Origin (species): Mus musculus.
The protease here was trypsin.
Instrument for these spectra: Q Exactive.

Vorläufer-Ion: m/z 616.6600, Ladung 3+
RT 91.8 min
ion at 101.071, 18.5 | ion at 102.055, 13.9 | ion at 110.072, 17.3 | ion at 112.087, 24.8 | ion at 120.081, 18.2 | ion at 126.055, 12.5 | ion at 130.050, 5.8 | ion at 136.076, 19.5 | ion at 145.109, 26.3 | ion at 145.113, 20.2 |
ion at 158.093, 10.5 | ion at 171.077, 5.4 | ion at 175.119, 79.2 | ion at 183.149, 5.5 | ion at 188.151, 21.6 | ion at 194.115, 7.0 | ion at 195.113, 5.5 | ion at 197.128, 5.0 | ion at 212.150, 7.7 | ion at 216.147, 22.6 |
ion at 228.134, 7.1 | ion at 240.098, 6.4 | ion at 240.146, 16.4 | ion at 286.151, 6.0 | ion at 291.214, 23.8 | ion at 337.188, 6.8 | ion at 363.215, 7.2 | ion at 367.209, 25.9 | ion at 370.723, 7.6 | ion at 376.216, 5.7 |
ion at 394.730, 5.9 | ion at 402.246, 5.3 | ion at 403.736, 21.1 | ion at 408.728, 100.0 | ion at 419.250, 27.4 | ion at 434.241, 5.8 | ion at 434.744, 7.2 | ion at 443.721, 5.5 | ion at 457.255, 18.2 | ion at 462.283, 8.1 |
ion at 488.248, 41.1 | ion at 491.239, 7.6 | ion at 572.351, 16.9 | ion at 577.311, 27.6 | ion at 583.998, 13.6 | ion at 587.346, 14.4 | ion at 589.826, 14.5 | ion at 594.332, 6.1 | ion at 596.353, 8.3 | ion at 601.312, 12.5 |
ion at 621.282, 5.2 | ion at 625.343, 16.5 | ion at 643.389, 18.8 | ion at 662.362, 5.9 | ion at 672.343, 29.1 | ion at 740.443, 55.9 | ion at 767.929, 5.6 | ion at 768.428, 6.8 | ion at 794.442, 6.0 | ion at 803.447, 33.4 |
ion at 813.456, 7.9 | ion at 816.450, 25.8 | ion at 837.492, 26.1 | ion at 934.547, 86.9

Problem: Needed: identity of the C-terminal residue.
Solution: R, arginine.

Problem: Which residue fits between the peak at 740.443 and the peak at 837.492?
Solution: Observed 97.049, residue mass 97.053, matched to proline (P).

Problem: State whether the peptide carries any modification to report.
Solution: Yes, the peptide carries an iTRAQ 4-plex tag on the N-terminus and phosphorylation on T6.

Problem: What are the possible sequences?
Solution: (itraq4)-AFVDRT(ph)PPPAAVVQR (firm)

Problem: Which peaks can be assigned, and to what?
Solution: Imm-Q (101.071) | Imm-R-NH3 (112.087) | Imm-F (120.081) | tag ion (145.109) | y1-NH3+ (158.093) | y1+ (175.119) | a1+ (188.151) | PP internal (195.113) | b1+ (216.147) | VQ internal (228.134) | y2-NH3+ (286.151) | PPAA internal (337.188) | b2+ (363.215) | b5++ (367.209) | y7++ (370.723) | y3+ (402.246) | b6-H3PO4++ (408.728) | y8++ (419.250) | PPPAA internal (434.241) | b7-H3PO4++ (457.255) | b3+ (462.283) | y5+ (572.351) | b4+ (577.311) | p-H3PO4+++ (583.998) | y11-H3PO4++ (587.346) | b10-H3PO4++ (589.826) | b11-H3PO4++ (625.343) | y6+ (643.389) | y7+ (740.443) | y14-H3PO4++ (767.929) | y14-H3PO4++ isotope (768.428) | b6-H3PO4+ (816.450) | y8+ (837.492) | y9+ (934.547)

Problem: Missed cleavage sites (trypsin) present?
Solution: 1, located after R5.

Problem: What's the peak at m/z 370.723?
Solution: m/z: 370.723 | Ion: y7++ | Description: the last 7 residues (PAAVVQR), charge 2+

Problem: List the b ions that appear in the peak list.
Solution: b1, b2, b3, b4 and b5.

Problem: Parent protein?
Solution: Tight junction-associated protein 1 (Tjap1, Q9DCD5), residues 412 to 426.